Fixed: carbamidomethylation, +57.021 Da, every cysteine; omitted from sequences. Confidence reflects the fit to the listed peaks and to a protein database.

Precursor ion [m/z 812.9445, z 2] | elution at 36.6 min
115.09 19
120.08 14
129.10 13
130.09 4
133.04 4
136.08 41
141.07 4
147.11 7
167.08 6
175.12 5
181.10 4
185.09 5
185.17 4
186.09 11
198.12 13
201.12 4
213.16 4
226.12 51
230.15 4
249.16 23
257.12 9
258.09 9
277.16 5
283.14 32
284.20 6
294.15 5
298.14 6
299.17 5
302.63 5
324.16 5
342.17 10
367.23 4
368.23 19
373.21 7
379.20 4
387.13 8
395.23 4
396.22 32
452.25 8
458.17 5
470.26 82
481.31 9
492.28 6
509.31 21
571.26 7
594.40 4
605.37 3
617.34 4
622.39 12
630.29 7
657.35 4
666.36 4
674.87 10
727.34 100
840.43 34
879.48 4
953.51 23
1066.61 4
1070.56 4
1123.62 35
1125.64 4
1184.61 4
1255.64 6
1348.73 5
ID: YIPQGLIIPCPPEK - very high
Chemical formula: C76H121N17O20S
Mass error: +3.1 ppm
Cleavages seen: 10 of 13
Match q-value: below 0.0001
Organism: Echinococcus multilocularis
Ion assignments:
y1-H2O: 129.10
y1-NH3: 130.09
immonium C(cam): 133.04
immonium Y: 136.08
y1: 147.11
int QG: 186.09
int PQ-CO: 198.12
int PQ: 226.12
a2: 249.16
int PC: 258.09
b2: 277.16
int PQG: 283.14
int GLI: 284.20
int QGL: 299.17
int PPE: 324.16
y3: 373.21
int IPQG: 396.22
y4-H2O: 452.25
y4: 470.26
int PQGLI: 509.31
y11-H2O^2: 617.34
int PQGLII: 622.39
y5: 630.29
y12-NH3^2: 666.36
y12^2: 674.87
y6: 727.34
y7: 840.43
y8: 953.51
y9: 1066.61
y10: 1123.62
y12: 1348.73

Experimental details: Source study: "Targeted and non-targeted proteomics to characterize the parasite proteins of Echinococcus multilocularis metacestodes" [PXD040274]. Derived from Echinococcus multilocularis. Vesicle tissue lysed in 8 M urea, reduced, alkylated, short SDS-PAGE, lane cut into five slices, in-gel trypsin digestion; nanoLC C18 40-min gradient on Q Exactive, data-dependent top-10 label-free acquisition. Recorded for this sample: material: metacestode vesicle tissue; method: nanoLC C18, Q Exactive, data-dependent label-free. The enzyme used for digestion was trypsin. The peptide ions were fragmented by HCD.